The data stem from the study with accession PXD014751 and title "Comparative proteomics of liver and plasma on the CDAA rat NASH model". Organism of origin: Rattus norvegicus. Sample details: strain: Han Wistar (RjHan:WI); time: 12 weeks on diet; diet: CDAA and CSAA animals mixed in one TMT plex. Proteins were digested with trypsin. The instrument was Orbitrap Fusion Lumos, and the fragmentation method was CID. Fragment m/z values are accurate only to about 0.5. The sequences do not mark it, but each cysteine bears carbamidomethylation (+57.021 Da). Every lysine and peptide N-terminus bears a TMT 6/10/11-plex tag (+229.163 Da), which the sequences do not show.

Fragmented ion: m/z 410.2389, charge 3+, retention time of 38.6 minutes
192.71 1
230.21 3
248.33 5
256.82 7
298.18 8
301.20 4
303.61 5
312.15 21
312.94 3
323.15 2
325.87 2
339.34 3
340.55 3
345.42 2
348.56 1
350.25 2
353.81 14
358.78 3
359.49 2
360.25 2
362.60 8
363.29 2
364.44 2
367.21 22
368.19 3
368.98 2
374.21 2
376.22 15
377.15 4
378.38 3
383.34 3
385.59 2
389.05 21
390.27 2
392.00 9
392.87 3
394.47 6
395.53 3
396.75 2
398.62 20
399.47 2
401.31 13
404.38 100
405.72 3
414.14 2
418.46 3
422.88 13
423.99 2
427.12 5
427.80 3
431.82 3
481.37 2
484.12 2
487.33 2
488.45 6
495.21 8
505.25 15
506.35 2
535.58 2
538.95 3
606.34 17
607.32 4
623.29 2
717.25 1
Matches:
- HQGTAEK, 75%
- HQGATEK, 10%
These differ by one swap of neighbours.
Fragment ions (best match): b5-H2O^2 = 353.81; b5^2 = 362.60; b1 = 367.21; b1 M+1 = 368.19; y1 = 376.22; y1 M+1 = 377.15; precursor-H2O^3 = 404.38; y6-H2O^2 = 422.88; y6^2 = 431.82; b2 = 495.21; y2 = 505.25; y2 M+1 = 506.35